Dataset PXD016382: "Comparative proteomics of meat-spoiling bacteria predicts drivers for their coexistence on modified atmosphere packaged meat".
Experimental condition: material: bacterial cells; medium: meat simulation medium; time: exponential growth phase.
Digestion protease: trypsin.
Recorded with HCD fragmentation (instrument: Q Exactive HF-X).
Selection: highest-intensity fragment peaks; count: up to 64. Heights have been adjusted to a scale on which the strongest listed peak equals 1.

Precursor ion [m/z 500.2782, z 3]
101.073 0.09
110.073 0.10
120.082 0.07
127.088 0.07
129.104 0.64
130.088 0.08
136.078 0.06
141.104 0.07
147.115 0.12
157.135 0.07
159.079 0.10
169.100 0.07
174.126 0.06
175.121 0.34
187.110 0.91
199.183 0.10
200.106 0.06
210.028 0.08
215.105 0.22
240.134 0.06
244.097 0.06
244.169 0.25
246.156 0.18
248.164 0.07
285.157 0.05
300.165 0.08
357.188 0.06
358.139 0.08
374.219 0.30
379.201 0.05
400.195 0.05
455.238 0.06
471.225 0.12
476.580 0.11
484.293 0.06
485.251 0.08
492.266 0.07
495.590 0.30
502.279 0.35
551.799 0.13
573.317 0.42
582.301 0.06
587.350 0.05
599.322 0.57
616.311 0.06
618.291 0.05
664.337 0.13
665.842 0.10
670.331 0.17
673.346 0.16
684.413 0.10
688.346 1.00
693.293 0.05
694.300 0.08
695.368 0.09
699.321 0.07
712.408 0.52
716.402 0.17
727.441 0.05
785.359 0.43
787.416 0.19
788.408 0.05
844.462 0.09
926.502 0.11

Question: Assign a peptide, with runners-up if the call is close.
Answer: KINQDLVDAQQAR
Match confidence: firm, 99%
Other possibilities: none close

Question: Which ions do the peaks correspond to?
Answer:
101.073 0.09 Imm-Q
110.073 0.10 ?
120.082 0.07 ?
127.088 0.07 ?
129.104 0.64 ?
130.088 0.08 ?
136.078 0.06 ?
141.104 0.07 ?
147.115 0.12 ?
157.135 0.07 ?
159.079 0.10 ?
169.100 0.07 ?
174.126 0.06 ?
175.121 0.34 y1
187.110 0.91 int. VD-CO
199.183 0.10 ?
200.106 0.06 int. AQ
210.028 0.08 ?
215.105 0.22 int. VD
240.134 0.06 ?
244.097 0.06 int. QD
244.169 0.25 ?
246.156 0.18 y2
248.164 0.07 ?
285.157 0.05 ?
300.165 0.08 b5 2+
357.188 0.06 y3-NH3
358.139 0.08 int. NQD
374.219 0.30 y3
379.201 0.05 ?
400.195 0.05 ?
455.238 0.06 b8-NH3 2+
471.225 0.12 int. INQD
476.580 0.11 ?
484.293 0.06 b4
485.251 0.08 y4-NH3
492.266 0.07 ?
495.590 0.30 ?
502.279 0.35 y4
551.799 0.13 ?
573.317 0.42 y5
582.301 0.06 b5-NH3
587.350 0.05 ?
599.322 0.57 b5
616.311 0.06 ?
618.291 0.05 ?
664.337 0.13 ?
665.842 0.10 ?
670.331 0.17 y6-H2O
673.346 0.16 ?
684.413 0.10 a6
688.346 1.00 y6
693.293 0.05 ?
694.300 0.08 ?
695.368 0.09 ?
699.321 0.07 ?
712.408 0.52 b6
716.402 0.17 ?
727.441 0.05 ?
785.359 0.43 ?
787.416 0.19 y7
788.408 0.05 ?
844.462 0.09 ?
926.502 0.11 b8

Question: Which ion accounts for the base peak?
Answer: The m/z 688.346 peak is y6, meaning the last 6 residues (DAQQAR), charge 1+.

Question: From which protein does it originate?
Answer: DNA topoisomerase 1 (topA, A0AB35G0T6, Leuconostoc gelidum), residues 150 to 162; it is shared, with other genes numbering 1.

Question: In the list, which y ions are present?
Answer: y1, y2, y3, y4, y5, y6 and y7.

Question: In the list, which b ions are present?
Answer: b4, b5, b6 and b8.